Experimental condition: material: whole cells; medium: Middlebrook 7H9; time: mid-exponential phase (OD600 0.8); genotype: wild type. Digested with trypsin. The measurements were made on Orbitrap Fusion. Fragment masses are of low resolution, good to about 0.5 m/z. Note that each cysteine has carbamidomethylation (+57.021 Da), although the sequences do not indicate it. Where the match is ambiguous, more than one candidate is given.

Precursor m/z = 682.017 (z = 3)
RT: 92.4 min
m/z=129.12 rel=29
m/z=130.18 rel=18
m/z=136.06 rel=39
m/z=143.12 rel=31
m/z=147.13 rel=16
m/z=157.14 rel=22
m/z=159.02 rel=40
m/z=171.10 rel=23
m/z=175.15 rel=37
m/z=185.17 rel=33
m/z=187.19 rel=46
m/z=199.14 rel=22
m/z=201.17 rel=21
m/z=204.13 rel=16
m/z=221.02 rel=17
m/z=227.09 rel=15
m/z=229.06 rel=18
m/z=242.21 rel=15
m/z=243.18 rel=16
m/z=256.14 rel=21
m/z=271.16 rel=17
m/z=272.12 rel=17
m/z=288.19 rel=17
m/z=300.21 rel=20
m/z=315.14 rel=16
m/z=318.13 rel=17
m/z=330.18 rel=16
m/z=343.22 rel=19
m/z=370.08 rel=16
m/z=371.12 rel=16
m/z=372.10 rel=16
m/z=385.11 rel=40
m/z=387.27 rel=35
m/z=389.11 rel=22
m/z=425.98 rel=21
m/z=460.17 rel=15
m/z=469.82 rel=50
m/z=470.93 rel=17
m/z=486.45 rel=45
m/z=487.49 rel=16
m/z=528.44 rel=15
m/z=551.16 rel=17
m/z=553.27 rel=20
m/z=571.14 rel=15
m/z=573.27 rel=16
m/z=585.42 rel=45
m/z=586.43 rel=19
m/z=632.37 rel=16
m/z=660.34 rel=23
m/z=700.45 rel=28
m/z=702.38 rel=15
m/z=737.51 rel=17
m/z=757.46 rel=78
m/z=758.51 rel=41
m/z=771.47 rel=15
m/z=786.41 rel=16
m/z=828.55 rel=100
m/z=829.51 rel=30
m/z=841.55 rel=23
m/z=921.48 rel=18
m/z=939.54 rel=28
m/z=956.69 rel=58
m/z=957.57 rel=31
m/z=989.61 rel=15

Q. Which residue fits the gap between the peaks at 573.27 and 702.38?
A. The distance between the peaks is 129.11, which fits the residue mass of glutamate (E), 129.04.

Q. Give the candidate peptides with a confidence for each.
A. AAMDALEDGTIQAGDVVVIR (confidence 99%)

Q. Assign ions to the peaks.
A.
b2: 143.12
y1-H2O: 157.14
y1: 175.15
b3-H2O: 256.14
y2-NH3: 271.16
y2: 288.19
y3: 387.27
b4: 389.11
b5: 460.17
y4: 486.45
y4 isotope: 487.49
b6: 573.27
y5: 585.42
y5 isotope: 586.43
y6: 700.45
b7: 702.38
y7: 757.46
y7 isotope: 758.51
y8: 828.55
y9-NH3: 939.54
y9: 956.69
y9 isotope: 957.57